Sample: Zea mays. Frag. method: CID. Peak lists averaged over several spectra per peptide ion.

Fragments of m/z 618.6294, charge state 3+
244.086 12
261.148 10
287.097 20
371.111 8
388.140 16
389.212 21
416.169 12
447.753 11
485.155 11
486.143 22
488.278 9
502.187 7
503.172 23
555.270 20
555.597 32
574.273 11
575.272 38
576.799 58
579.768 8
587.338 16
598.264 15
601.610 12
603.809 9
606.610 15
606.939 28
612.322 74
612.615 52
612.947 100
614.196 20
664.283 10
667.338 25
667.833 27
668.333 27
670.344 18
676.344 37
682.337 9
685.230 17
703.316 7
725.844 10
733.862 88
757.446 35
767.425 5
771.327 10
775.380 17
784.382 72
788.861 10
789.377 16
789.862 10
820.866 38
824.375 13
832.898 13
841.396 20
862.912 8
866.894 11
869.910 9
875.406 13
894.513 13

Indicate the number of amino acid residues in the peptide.
Length: 19 residues.

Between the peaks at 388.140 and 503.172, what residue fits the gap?
Peak-to-peak difference 115.032; matches aspartate (D), residue mass 115.027.

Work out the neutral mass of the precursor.
The value is 1852.866 Da, the product of (m/z − 1.00728) and 3.

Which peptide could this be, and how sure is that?
DGNTDQAGNSHGLVVQGGK
Chance of being right: 0.99
Alternatives: none in contention

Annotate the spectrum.
261.148 = y(3), 389.212 = y(4), 488.278 = y(5), 587.338 = y(6), 757.446 = y(8), 894.513 = y(9), 447.753 = y(9)^2, 576.799 = y(12)^2, 612.322 = y(13)^2, 676.344 = y(14)^2, 733.862 = y(15)^2, 784.382 = y(16)^2, 841.396 = y(17)^2, 869.910 = y(18)^2, 287.097 = b(3), 388.140 = b(4), 503.172 = b(5), 603.809 = y(13)-NH3^2, 667.338 = y(14)-H2O^2, 667.833 = y(14)-NH3^2, 775.380 = y(16)-H2O^2, 832.898 = y(17)-NH3^2, 371.111 = b(4)-NH3, 485.155 = b(5)-H2O, 486.143 = b(5)-NH3, 614.196 = b(6)-NH3, 685.230 = b(7)-NH3, 788.861 = b(16)-NH3^2, 612.615 = precursor-H2O^3, 612.947 = precursor-NH3^3, 244.086 = internal-DQ, 416.169 = internal-TDQA, 668.333 = y(14)-NH3^2 M+1